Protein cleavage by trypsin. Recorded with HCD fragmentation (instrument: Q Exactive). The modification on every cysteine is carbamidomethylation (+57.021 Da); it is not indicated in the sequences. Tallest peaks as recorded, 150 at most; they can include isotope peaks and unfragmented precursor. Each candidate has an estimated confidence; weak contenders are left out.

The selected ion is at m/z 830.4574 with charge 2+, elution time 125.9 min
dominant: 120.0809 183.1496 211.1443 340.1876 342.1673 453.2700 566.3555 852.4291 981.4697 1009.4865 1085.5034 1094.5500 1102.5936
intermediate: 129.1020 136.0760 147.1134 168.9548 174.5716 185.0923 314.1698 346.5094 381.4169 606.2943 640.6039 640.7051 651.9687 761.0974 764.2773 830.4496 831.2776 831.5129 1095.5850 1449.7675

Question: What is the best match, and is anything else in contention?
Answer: LPLEILEFVQEAMK, 98%

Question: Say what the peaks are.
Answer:
| m/z | ion |
|---|---|
| 120.08 | imm. F |
| 129.10 | y1-H2O |
| 147.11 | y1 |
| 183.15 | a2 |
| 211.14 | b2 |
| 340.19 | internal PLE |
| 453.27 | b4 |
| 566.36 | b5 |
| 606.29 | y5 |
| 852.43 | y7 |
| 981.47 | y8 |
| 1094.55 | y9 |
| 1449.77 | y12 |